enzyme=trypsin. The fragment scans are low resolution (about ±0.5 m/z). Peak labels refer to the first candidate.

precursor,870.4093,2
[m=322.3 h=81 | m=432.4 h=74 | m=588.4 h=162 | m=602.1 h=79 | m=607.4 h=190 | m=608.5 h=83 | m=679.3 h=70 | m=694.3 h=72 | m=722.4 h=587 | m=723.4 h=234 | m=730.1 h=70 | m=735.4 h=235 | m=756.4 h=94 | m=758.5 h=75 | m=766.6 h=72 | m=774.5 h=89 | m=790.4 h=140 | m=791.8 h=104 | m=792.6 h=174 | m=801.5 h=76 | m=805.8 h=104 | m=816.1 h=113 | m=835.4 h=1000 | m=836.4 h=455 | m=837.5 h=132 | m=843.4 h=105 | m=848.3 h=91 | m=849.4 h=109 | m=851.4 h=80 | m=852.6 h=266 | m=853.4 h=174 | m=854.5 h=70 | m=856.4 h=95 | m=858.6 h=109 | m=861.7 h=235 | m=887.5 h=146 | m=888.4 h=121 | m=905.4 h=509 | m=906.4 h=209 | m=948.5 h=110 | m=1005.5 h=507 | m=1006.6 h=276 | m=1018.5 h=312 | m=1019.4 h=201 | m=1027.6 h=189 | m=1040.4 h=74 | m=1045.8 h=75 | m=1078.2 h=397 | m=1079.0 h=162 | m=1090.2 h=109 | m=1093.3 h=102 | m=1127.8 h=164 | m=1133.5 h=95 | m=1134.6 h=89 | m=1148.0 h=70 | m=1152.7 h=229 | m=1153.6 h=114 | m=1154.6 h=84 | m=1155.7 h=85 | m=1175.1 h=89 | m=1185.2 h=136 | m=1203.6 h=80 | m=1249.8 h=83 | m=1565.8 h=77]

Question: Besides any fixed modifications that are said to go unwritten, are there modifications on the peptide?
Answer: Modifications to report: none.

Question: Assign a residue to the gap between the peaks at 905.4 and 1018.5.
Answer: gap=113.1; residue=leucine or isoleucine (L/I); residue mass=113.1

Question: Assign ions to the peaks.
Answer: 322.3 = y(2) +FR, 607.4 = y(5) +GDI, 722.4 = y(6) +D, 835.4 = y(7) +I, 948.5 = y(8) +I, 1005.5 = y(9) +G, 1152.7 = y(10) +F, 756.4 = y(13) 2+ +DDE, 588.4 = b(5), 735.4 = b(6) +F, 792.6 = b(7) +G, 905.4 = b(8) +I, 1018.5 = b(9) +I, 1133.5 = b(10) +D, 1565.8 = b(14), 774.5 = b(7)-H2O, 887.5 = b(8)-H2O, 861.7 = prec-H2O 2+, 608.5 = y(5) isotope, 723.4 = y(6) isotope, 836.4 = y(7) isotope, 906.4 = b(8) isotope, 1006.6 = y(9) isotope, 1019.4 = b(9) isotope, 1153.6 = y(10) isotope

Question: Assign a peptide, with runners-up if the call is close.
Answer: DIDDEFGIIDGDIFR
Est. probability: 99%